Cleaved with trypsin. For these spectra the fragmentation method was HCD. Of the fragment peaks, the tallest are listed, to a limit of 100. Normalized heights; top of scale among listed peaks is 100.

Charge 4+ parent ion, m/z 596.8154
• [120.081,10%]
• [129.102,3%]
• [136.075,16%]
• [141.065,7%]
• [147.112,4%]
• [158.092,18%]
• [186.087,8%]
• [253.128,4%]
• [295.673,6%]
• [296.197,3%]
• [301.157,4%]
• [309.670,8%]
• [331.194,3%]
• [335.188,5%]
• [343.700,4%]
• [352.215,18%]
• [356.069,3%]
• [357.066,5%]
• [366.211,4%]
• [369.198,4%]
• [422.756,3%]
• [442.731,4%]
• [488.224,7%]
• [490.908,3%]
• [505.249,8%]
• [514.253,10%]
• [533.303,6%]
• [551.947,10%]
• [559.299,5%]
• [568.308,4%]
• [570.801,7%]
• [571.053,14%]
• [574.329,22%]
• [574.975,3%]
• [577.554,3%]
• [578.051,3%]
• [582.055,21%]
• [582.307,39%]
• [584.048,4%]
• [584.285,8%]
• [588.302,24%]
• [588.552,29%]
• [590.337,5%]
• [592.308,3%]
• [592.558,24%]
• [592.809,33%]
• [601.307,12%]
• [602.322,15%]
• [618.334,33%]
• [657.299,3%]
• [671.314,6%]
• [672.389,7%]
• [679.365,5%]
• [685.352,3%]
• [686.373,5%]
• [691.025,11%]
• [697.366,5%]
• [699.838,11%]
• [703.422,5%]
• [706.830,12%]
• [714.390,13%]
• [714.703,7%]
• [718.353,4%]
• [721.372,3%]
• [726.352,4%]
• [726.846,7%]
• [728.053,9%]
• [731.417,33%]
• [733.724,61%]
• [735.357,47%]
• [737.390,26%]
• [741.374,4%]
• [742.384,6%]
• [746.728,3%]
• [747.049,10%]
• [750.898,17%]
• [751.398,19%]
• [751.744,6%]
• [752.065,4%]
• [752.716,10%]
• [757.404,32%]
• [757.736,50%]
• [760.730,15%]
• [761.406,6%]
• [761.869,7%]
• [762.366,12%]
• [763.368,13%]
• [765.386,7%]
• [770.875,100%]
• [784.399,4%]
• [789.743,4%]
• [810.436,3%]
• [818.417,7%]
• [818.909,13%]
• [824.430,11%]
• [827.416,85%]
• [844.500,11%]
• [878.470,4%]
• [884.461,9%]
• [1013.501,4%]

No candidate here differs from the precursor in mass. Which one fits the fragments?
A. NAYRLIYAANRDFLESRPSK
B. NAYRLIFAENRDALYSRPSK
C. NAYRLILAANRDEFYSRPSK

(C)
b and y ion matches: 17 for A, 20 for B and 30 for C.

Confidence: firm, 99%
Matched peaks: 120.08 [immonium F], 129.10 [y1-H2O+], 136.08 [immonium Y], 147.11 [y1+], 158.09 [a2+], 186.09 [b2+], 253.13 [b4++], 301.16 [b5-NH3++], 309.67 [b5++], 331.19 [y3+], 366.21 [b6++], 369.20 [y6++], 422.76 [b7++], 442.73 [y7++], 488.22 [b4-NH3+], 505.25 [b4+], 514.25 [y13+++], 551.95 [y14+++], 574.33 [y5+], 590.34 [a5+], 592.31 [prec-H2O++++], 592.56 [prec-NH3++++], 592.81 [prec-NH3++++ isotope], 601.31 [b5-NH3+], 618.33 [b5+], 679.37 [y17+++], 685.35 [b17+++], 686.37 [b12++], 699.84 [y11++], 703.42 [a6+], 714.39 [b6-NH3+], 726.35 [y12-H2O++], 726.85 [y12-NH3++], 731.42 [b6+], 733.72 [y18+++], 735.36 [y12++], 737.39 [y6+], 742.38 [b13-NH3++], 750.90 [b13++], 751.40 [b13++ isotope], 757.40 [y19+++], 757.74 [y19+++ isotope], 761.87 [y13-H2O++], 762.37 [y13-NH3++], 770.88 [y13++], 818.42 [y14-H2O++], 818.91 [y14-NH3++], 824.43 [b14++], 827.42 [y14++], 844.50 [b7+], 884.46 [y7+], 1013.50 [y8+]